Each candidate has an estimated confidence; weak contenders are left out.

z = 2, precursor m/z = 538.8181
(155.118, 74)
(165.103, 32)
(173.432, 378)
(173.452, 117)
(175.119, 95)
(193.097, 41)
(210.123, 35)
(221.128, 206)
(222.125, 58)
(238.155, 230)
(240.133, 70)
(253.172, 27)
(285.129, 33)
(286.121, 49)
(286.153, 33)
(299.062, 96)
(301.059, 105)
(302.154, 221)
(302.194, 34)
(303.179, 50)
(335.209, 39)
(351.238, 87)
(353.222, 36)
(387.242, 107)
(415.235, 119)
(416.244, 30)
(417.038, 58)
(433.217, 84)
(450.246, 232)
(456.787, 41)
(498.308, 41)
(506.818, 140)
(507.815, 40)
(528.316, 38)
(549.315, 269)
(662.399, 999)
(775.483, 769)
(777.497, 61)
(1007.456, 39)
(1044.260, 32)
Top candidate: [Acetyl]-MKILVFGAR, strong, 95%
PTMs: acetylation on the N-terminus
Mass error: +0.4 ppm
Matched intensity: 59%
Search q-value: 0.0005
Residues whose order the peaks leave open: M1-K2
Ions assigned: y6 662.399, y7 775.483, y5 549.315, y4 450.246, b2 302.154, b3 415.235, a3 387.242, y1 175.119, y4-NH3 433.217, y3 303.179, b4 528.316, y3-NH3 286.153, b2-NH3 285.129, b7++ 416.244

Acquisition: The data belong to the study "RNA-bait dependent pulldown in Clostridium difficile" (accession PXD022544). The sample material stems from Clostridioides difficile 630. RNA-binding proteins of Clostridium difficile strain 630 were captured from cell lysate with biotinylated bait RNAs on streptavidin beads and identified by mass spectrometry. Bait RNAs coupled to adaptor-biotin streptavidin Dynabeads M-270; lysate applied, washed, eluted with LDS sample buffer; LC-MS/MS on Orbitrap Fusion. Cleavage enzyme: trypsin. The fragmentation method was HCD, and the measurements were made on Orbitrap Fusion.